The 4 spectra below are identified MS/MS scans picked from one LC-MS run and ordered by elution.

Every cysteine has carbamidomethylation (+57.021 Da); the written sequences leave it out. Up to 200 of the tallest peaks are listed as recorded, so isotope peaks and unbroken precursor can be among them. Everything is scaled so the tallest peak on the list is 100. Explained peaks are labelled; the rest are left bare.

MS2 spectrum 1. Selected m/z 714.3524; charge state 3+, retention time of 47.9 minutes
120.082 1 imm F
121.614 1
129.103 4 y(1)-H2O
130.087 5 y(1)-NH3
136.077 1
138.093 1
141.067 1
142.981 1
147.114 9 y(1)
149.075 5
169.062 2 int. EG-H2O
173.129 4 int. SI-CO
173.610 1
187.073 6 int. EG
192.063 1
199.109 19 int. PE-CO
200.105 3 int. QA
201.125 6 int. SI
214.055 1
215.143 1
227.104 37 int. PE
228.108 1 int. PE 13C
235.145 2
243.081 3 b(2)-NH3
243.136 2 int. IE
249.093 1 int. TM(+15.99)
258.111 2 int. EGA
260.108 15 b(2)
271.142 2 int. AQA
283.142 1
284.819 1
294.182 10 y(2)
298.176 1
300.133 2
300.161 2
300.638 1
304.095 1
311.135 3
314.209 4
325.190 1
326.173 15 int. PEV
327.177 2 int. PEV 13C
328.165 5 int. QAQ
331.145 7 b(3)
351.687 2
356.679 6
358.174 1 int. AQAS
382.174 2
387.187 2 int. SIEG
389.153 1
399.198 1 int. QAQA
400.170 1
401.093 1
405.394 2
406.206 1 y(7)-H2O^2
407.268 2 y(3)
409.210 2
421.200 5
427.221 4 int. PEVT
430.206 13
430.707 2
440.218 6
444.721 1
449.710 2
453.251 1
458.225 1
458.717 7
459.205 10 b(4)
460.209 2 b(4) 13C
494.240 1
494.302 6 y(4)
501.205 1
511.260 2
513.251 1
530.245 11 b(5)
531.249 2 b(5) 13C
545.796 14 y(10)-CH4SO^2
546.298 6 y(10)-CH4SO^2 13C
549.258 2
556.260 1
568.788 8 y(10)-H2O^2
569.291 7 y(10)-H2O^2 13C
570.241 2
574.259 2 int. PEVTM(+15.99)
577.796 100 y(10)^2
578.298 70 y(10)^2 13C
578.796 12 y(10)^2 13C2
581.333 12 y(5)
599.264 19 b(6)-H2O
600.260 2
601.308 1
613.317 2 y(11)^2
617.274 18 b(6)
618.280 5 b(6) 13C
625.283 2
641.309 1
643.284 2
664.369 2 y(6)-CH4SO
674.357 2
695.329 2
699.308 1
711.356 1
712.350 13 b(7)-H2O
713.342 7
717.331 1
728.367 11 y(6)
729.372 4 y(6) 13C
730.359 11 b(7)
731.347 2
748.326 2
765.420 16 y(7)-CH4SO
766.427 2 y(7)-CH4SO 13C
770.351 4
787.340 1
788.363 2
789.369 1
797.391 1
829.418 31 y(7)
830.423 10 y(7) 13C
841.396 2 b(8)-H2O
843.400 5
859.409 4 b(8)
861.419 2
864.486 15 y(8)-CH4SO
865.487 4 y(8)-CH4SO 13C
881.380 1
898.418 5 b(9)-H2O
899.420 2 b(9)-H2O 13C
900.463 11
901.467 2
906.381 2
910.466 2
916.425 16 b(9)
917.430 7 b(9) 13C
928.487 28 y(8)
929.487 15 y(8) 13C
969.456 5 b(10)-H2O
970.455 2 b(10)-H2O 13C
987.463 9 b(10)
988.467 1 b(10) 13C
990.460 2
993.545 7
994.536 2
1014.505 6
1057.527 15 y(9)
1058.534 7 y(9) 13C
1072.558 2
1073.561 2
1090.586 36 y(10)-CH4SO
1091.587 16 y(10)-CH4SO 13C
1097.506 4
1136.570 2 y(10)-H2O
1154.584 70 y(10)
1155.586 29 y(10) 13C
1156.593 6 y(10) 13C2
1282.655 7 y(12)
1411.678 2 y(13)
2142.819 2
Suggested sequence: MQAQASIEGAPEVTM(+15.99)SSLFK - almost certain
Precursor mass error: +8.1 ppm; Source protein: Mitochondrial adenyl nucleotide antiporter SLC25A25 (SLC25A25, Q6KCM7); Residues whose order the peaks leave open: M1-Q2

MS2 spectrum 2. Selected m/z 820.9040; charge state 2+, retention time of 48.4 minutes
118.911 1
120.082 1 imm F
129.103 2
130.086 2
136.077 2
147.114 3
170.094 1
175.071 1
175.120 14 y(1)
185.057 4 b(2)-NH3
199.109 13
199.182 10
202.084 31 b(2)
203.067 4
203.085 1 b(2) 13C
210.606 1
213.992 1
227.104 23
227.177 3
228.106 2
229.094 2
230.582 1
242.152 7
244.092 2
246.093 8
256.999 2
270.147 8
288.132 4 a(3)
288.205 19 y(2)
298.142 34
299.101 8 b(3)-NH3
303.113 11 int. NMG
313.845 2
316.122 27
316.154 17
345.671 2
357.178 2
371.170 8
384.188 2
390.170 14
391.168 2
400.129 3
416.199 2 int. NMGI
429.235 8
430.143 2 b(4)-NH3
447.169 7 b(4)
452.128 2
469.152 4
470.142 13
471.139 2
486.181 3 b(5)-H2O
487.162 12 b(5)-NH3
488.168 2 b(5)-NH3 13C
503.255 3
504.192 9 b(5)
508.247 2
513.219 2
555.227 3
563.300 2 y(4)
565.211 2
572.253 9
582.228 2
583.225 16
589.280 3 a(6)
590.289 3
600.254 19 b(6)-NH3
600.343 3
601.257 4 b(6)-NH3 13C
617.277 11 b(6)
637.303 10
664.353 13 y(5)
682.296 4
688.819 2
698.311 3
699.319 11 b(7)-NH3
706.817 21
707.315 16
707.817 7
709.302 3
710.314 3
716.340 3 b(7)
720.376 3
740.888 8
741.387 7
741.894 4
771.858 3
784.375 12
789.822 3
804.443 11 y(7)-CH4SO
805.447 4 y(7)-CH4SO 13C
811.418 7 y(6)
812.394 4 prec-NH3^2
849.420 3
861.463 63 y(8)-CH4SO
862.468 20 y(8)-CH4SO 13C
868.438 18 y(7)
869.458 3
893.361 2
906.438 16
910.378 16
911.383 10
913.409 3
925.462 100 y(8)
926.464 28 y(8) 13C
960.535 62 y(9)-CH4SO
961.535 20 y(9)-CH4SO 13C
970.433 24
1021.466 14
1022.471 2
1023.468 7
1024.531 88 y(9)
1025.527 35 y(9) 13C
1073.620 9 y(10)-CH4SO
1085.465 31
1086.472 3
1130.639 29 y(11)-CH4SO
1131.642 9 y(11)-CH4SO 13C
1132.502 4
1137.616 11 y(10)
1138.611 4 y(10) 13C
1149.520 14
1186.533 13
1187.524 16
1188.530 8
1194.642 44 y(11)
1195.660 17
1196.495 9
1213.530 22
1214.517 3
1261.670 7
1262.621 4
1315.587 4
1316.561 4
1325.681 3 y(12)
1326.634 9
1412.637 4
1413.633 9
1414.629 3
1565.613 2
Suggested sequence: SNNMGIVGGFTQM(+15.99)IR - almost certain
Precursor mass error: +7.6 ppm; Source protein: Mitochondrial adenyl nucleotide antiporter SLC25A25 (SLC25A25, Q6KCM7); Residues whose order the peaks leave open: S1-N2, Q12-M13

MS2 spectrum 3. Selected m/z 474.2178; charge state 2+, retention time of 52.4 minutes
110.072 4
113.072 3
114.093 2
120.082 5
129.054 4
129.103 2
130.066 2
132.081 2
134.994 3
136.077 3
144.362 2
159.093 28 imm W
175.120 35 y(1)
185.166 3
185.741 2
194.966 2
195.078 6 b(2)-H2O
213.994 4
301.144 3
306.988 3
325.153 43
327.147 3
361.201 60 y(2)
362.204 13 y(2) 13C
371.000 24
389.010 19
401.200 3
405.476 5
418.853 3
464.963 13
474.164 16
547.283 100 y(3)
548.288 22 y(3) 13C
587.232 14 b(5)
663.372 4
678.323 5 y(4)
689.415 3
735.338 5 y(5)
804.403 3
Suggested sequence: (-17.03)-QTGMWWR - almost certain
Precursor mass error: +9.6 ppm; Source protein: Mitochondrial adenyl nucleotide antiporter SLC25A25 (SLC25A25, Q6KCM7); Residues whose order the peaks leave open: Q1-T2

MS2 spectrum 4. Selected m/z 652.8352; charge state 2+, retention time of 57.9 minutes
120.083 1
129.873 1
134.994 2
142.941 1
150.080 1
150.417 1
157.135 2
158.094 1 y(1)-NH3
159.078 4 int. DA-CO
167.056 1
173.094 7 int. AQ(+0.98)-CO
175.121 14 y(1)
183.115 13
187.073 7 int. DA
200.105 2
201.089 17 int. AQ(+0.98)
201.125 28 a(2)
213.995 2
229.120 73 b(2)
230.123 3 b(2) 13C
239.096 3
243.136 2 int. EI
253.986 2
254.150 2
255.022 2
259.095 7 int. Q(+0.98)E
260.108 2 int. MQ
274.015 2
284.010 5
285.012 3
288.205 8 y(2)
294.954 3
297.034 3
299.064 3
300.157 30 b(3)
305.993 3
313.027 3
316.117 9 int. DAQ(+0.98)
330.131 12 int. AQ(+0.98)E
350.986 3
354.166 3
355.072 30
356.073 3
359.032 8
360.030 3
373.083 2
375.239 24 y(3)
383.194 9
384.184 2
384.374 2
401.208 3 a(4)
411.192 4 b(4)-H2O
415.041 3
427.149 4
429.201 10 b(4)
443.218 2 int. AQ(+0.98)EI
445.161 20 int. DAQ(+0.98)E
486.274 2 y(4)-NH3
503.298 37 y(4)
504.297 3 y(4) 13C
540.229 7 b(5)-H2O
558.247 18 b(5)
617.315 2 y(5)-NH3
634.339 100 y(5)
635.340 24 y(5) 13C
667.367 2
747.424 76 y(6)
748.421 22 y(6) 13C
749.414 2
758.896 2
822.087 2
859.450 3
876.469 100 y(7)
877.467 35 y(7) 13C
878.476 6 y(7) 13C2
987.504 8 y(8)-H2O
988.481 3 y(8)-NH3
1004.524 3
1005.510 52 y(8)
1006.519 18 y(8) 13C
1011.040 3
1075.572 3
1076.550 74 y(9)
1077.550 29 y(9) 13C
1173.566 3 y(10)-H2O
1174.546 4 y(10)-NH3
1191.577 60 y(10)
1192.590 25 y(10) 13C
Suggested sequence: IDAQ(+0.98)EIMQSLR - almost certain
Precursor mass error: +8.9 ppm; Source protein: Mitochondrial adenyl nucleotide antiporter SLC25A25 (SLC25A25, Q6KCM7); Residues whose order the peaks leave open: none

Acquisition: The sample is from Homo sapiens. enzyme=trypsin. The data were collected using HCD fragmentation.